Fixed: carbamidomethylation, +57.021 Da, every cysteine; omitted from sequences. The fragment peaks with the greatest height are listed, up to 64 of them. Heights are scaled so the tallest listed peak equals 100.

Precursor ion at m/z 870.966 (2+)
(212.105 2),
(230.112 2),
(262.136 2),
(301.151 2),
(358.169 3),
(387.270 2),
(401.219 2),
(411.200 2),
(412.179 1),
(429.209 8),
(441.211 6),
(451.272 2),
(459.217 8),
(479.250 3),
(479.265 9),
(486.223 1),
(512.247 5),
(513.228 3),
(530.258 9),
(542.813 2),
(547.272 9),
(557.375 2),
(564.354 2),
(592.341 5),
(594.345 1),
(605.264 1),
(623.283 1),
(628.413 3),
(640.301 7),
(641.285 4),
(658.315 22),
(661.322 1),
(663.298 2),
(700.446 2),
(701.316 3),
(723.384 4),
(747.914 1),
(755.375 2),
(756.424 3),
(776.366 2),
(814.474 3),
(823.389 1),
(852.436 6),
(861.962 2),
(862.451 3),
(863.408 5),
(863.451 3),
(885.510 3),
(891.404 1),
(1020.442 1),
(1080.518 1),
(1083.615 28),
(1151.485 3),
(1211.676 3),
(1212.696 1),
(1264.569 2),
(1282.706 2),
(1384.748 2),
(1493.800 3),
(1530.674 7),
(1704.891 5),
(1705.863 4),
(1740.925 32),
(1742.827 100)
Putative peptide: TQQTAQPTADAAGLVIR
Probability correct: 99%
Could also be: -
Intensity explained: 46%
Protein's organism: Caulobacter vibrioides
Order not fixed by the main ion series: T1-Q2, D10-A11, G13-L14, V15-R17
Identified fragments: 212.105 b2-H2O, 230.112 b2, 301.151 QTA internal, 358.169 b3, 387.270 y3, 429.209 QQTA internal, 441.211 b4-H2O, 459.217 b4, 512.247 b5-H2O, 513.228 b5-NH3, 530.258 b5, 557.375 y5, 628.413 y6, 640.301 b6-H2O, 641.285 b6-NH3, 658.315 b6, 755.375 b7, 756.424 y15++, 814.474 y8, 861.962 precursor-H2O++, 862.451 precursor-NH3++, 885.510 y9, 1083.615 y11, 1211.676 y12, 1282.706 y13, 1493.800 y15-H2O, 1740.925 precursor

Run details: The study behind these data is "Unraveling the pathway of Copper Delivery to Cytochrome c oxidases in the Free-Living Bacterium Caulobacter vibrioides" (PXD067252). organism=Caulobacter vibrioides NA1000. Enzymatic digestion was performed using trypsin. MS/MS acquired on timsTOF Pro.